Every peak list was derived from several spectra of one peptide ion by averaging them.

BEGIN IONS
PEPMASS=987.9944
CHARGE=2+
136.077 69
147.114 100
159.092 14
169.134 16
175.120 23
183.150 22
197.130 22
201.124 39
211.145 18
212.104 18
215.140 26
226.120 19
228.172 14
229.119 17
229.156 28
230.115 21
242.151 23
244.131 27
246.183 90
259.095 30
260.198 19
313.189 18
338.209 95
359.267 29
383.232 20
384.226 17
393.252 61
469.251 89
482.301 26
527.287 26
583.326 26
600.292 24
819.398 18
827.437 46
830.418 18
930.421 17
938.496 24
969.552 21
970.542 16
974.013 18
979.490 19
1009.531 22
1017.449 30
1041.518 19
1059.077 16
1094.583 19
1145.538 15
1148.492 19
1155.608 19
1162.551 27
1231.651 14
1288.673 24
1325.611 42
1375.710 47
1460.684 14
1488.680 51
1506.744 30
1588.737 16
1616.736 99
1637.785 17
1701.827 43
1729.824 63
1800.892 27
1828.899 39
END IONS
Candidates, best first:
- Q[Gln->pyro-Glu]LLMMSGFDRYYQIVK (secure, 99%)
Modified residues: cyclisation to pyroglutamate on Q1; Chemical formula: C91H139N21O24S2; Explained intensity: 61%; Source protein: Aspartate--tRNA ligase (aspS, P21889); Location: 199-214; Protein's organism: Escherichia coli; Residues the ladder does not order: Q1-L3, F8-D9
Fragment matches:
136.077: immonium Y
147.114: y1
197.130: a2
228.172: y2-H2O
229.156: y2-NH3
242.151: QI internal
246.183: y2
338.209: b3
359.267: y3
469.251: b4
600.292: b5
819.398: y13++
969.552: y7
970.542: y7 isotope
979.490: precursor-NH3++
1162.551: b10
1231.651: y9
1288.673: y10
1325.611: b11
1375.710: y11
1460.684: a12
1488.680: b12
1506.744: y12
1588.737: a13
1616.736: b13
1637.785: y13
1701.827: a14
1729.824: b14
1800.892: a15
1828.899: b15

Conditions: Origin (species): Escherichia coli. Dissociation method: HCD.